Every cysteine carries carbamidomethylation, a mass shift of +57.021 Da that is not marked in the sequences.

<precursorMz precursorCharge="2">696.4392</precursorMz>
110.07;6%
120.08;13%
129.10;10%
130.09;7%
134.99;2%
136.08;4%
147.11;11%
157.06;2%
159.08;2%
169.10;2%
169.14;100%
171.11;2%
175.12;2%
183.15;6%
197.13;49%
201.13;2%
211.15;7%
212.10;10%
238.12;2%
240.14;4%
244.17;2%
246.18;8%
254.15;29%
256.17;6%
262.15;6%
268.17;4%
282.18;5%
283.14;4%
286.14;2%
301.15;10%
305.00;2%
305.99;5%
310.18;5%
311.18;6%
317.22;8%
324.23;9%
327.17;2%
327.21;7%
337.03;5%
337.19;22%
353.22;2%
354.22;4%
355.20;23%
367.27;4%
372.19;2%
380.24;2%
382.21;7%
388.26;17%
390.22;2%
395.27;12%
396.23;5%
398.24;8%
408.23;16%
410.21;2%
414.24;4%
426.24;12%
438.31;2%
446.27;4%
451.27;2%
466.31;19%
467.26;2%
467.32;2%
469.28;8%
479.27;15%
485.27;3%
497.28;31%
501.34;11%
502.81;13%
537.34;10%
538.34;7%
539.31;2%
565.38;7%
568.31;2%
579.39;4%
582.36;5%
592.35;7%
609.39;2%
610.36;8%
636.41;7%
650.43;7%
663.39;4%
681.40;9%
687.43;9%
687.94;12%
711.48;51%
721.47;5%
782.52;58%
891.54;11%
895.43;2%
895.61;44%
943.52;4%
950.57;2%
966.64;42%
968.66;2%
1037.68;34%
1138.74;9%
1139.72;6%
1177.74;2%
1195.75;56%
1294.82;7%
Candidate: PVGTAAIAPIIAAVK (99%)
PTMs: none | Molecular formula: C65H114N16O17 | Calculated monoisotopic mass: 1390.8548 Da | Precursor mass error: +6.5 ppm | Share of listed intensity explained: 79% | Species: Homo sapiens | Precursor neutral mass: 1390.864 Da | Order not shown by the fragments: P9-I10
Peak assignments: 129.10 [y1-H2O], 130.09 [y1-NH3], 147.11 [y1], 159.08 [internal-GT], 169.10 [internal-AP], 169.14 [a2], 171.11 [internal-AV], 183.15 [internal-PI-CO], 197.13 [b2], 211.15 [internal-PI], 246.18 [y2], 254.15 [b3], 256.17 [internal-AAI], 282.18 [internal-IAP], 301.15 [internal-GTAA], 317.22 [y3], 324.23 [internal-PII], 327.21 [a4], 337.19 [b4-H2O], 353.22 [internal-AIAP], 355.20 [b4], 388.26 [y4], 395.27 [internal-IAPI], 398.24 [a5], 408.23 [b5-H2O], 426.24 [b5], 466.31 [internal-PIIAA], 469.28 [a6], 479.27 [b6-H2O], 497.28 [b6], 501.34 [y5], 582.36 [a7], 592.35 [b7-H2O], 610.36 [b7], 663.39 [b8-H2O], 681.40 [b8], 687.43 [p-H2O++], 687.94 [p-H2O++ iso1], 711.48 [y7], 782.52 [y8], 891.54 [b10], 895.61 [y9], 966.64 [y10], 1037.68 [y11], 1138.74 [y12], 1177.74 [y13-H2O], 1195.75 [y13], 1294.82 [y14]

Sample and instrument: The origin of the sample is Homo sapiens. Note that fragmentation was by HCD.